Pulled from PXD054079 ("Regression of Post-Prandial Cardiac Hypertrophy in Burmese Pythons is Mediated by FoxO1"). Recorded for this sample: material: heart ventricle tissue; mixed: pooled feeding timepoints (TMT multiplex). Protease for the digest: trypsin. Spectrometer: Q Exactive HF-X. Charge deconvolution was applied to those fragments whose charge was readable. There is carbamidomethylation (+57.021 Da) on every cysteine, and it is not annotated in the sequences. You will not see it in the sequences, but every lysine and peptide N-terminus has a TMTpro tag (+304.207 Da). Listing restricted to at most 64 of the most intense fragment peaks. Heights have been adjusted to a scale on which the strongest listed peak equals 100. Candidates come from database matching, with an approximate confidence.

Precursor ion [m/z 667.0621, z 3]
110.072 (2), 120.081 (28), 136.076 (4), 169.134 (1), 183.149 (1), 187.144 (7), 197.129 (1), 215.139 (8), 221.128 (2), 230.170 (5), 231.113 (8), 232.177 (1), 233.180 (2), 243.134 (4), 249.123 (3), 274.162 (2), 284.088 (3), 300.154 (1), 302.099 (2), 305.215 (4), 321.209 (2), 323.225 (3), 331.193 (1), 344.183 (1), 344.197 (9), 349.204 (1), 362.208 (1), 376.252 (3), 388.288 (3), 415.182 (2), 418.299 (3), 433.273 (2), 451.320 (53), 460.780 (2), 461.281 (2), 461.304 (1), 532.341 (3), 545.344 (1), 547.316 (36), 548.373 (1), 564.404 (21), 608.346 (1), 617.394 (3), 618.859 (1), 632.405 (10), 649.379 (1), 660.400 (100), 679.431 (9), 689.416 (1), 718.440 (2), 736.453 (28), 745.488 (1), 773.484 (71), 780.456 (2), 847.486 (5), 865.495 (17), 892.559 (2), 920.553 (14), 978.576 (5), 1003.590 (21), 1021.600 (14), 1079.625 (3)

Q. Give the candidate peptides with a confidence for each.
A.
  AGNILFTLEGDIK (high, 99%)

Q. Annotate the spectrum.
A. y1 +K 451.32; y2 +I 564.40; y3 +D 679.43; y4 +G 736.45; y5 +E 865.50; y6 +L 978.58; y7 +T 1079.63; b1 +A 376.25; b2 +G 433.27; b3 +N 547.32; b4 +I 660.40; b5 +L 773.48; b6 +F 920.55; b7 +T 1021.60; y4-H2O 718.44; y5-H2O 847.49; b7-H2O 1003.59; a4 632.41; a5 745.49; a6 892.56; int(TL-CO) 187.14; int(TL-H2O) 197.13; int(TL) 215.14; int(FT-CO) 221.13; int(FT-H2O) 231.11; int(LE) 243.13; int(FT) 249.12; int(EGD-H2O) 284.09; int(LEG) 300.15; int(EGD) 302.10; int(TLE) 344.18; int(LFT-H2O) 344.20; int(LFT) 362.21; int(LEGD) 415.18; imm F 120.08; cleaved tag 305.22